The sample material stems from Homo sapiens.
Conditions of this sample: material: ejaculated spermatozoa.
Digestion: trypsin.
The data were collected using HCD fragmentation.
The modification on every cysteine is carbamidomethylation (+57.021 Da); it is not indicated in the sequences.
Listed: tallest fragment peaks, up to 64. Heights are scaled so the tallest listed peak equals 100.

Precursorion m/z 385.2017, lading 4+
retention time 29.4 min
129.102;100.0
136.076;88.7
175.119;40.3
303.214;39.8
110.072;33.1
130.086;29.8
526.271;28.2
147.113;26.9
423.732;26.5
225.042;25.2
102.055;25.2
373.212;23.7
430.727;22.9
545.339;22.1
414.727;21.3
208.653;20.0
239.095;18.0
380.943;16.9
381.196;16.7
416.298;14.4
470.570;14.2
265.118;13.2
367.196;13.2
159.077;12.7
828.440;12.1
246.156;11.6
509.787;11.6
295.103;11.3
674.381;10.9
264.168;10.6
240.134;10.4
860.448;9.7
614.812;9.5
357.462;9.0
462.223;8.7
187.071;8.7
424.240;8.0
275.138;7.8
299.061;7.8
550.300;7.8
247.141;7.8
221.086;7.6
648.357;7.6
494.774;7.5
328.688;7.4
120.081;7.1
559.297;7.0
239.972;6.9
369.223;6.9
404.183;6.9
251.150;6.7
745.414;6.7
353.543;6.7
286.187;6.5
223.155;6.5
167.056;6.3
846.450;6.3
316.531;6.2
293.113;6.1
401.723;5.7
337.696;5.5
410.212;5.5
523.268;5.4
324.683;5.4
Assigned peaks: 175.119 = y1 | 303.214 = y2 | 416.298 = y3 | 208.653 = y3++ | 545.339 = y4 | 674.381 = y5 | 337.696 = y5++ | 745.414 = y6 | 373.212 = y6++ | 860.448 = y7 | 430.727 = y7++ | 494.774 = y8++ | 559.297 = y9++ | 470.570 = y11+++ | 286.187 = y2-NH3 | 328.688 = y5-H2O++ | 614.812 = y10-H2O++ | 275.138 = b2-NH3 | 404.183 = b3-NH3 | 264.168 = a2 | 380.943 = precursor-NH3++++ | 159.077 = internal DA-CO | 187.071 = internal DA | 265.118 = internal YE-CO | 293.113 = internal YE | 102.055 = imm. E | 136.076 = imm. Y | 381.196 = precursor-NH3++++ isotope
Candidate: KYEEKDAEEIKR
Probability: 0.99
Alternative assignments: -
Mods: none
Chemical formula: C66H108N18O24
Theoretical neutral mass: 1536.7784 Da
Mass error: -0.4 ppm
Matched intensity: 48%
Cleavages seen: 10 of 11